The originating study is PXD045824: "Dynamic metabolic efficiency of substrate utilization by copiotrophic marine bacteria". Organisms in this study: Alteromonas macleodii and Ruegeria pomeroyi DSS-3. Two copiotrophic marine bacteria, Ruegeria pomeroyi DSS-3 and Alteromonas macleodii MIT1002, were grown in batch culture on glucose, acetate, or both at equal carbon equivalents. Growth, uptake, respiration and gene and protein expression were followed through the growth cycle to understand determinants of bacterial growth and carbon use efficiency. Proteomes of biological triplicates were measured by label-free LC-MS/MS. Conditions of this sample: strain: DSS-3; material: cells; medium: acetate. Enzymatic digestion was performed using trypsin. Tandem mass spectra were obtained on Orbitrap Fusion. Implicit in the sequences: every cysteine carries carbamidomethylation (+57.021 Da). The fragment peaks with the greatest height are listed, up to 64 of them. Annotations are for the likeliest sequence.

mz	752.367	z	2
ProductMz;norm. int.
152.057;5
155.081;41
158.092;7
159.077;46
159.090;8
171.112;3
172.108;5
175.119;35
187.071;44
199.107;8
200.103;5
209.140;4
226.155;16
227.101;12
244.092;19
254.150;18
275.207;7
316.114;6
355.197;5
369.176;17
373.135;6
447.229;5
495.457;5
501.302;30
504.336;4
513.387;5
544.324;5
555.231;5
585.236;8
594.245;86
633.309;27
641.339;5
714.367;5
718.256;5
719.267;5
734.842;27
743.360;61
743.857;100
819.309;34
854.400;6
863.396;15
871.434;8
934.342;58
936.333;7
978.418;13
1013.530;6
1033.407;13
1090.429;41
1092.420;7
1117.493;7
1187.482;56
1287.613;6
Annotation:
  158.092 y1-17
  159.090 imm. W
  172.108 a2
  175.119 y1
  200.103 b2
  447.229 y4
  633.309 y5
  641.339 b6
  743.360 p-18^2
  743.857 p-17^2
  854.400 b8-17
  863.396 y7
  871.434 b8
  978.418 y8
  1117.493 y9-17
  1287.613 y11-17
Ranked matches:
* QAGIRDTEWSQGR - 99%
Modifications: none; Molecular formula: C62H98N22O22; Theoretical neutral mass: 1502.7226 Da; Explained intensity: 32%; From protein: Uncharacterized protein (SPO2180, Q5LRF0); Location: 32-44; Organism: Ruegeria pomeroyi; Observed mass: 1502.719 Da